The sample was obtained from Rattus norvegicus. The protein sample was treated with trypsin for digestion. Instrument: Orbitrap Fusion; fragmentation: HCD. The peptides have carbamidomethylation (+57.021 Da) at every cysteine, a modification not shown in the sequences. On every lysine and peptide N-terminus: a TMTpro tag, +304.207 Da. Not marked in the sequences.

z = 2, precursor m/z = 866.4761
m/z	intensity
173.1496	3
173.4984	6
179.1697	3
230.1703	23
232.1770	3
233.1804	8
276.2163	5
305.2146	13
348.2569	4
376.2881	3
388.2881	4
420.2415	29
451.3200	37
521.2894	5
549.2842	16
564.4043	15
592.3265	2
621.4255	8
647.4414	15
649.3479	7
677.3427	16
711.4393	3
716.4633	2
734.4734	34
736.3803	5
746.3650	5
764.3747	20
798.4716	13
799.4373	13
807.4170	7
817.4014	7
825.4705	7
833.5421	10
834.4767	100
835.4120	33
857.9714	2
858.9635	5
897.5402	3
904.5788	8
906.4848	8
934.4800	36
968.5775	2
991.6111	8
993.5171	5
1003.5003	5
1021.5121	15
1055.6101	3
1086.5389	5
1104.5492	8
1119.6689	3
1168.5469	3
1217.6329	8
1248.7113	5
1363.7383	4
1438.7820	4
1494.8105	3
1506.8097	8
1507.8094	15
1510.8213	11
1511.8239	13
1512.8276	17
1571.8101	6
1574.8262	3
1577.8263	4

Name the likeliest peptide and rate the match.
DEQSAVSM(+15.99)LK
Probability: 99%

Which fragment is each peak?
  305.21 tag ion
  420.24 b1
  451.32 y1
  521.29 a2
  549.28 b2
  564.40 y2
  647.44 y3-64
  649.35 a3
  677.34 b3
  711.44 y3
  734.47 y4-64
  736.38 a4
  746.37 b4-18
  764.37 b4
  798.47 y4
  807.42 a5
  817.40 b5-18
  833.54 y5-64
  834.48 prec-64^2+
  835.41 b5
  897.54 y5
  904.58 y6-64
  906.48 a6
  934.48 b6
  968.58 y6
  991.61 y7-64
  993.52 a7
  1003.50 b7-18
  1021.51 b7
  1055.61 y7
  1104.55 b8-64
  1119.67 y8-64
  1168.55 b8
  1217.63 b9-64
  1248.71 y9-64

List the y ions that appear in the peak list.
y1, y2, y3, y4, y5, y6 and y7.

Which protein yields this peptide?
Spectrin beta chain (Sptbn1, A6JQC5), residues 1623 to 1632.

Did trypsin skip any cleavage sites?
It has none.

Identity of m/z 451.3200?
That's y1 at m/z 451.3200, in other words the last residue (K), charge 1+.